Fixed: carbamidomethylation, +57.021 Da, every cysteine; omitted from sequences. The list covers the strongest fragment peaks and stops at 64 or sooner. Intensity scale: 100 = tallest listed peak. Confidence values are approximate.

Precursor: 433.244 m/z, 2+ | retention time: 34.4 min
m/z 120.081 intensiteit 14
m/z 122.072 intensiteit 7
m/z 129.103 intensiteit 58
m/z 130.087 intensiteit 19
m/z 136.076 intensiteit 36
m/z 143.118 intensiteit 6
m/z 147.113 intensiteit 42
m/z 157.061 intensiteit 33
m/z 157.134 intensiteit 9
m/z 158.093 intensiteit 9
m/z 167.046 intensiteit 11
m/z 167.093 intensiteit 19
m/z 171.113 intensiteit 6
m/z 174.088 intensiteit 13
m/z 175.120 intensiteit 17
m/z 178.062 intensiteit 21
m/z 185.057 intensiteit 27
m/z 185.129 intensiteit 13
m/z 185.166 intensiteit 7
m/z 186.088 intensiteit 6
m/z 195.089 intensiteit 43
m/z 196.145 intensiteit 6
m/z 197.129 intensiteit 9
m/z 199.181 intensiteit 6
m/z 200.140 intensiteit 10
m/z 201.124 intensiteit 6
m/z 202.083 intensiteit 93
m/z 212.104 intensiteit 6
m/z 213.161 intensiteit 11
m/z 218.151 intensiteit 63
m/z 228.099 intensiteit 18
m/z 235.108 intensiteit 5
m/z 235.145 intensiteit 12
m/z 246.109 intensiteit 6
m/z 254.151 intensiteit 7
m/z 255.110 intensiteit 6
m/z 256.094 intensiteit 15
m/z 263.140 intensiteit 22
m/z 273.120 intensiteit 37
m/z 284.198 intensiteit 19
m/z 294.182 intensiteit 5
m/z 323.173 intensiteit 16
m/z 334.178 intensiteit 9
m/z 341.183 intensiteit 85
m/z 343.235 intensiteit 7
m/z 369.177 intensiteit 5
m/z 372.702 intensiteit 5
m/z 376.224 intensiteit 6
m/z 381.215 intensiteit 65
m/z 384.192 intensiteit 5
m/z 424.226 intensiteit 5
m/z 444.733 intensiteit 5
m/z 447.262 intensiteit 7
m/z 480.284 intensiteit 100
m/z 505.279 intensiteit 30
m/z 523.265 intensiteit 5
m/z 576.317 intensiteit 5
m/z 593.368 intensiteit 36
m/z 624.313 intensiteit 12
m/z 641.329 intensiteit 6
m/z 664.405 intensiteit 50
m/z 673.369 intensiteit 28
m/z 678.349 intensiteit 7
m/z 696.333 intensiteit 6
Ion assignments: {"imm(F)": 120.081, "y1-H2O": 129.103, "y1-NH3": 130.087, "y1": 147.113, "b3-H2O": 255.110, "b3-NH3": 256.094, "b3": 273.120, "y2": 294.182, "int(VSF)": 334.178, "b4-NH3": 369.177, "y3": 381.215, "int(LVSF)": 447.262, "y4": 480.284, "y5": 593.368}
Shortlist: {"SQGLVSFK": "75%", "SGQLVSFK": "20%"}
The order of two neighbouring residues is in doubt.

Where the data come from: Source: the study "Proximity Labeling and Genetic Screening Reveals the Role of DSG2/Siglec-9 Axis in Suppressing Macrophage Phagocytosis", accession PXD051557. Derived from Homo sapiens. Experimental condition: strain: A375 melanoma cell line; material: cells; extract: streptavidin enrichment of biotinylated proteins. The digest was prepared with trypsin. How were the spectra acquired? On Q Exactive, using HCD.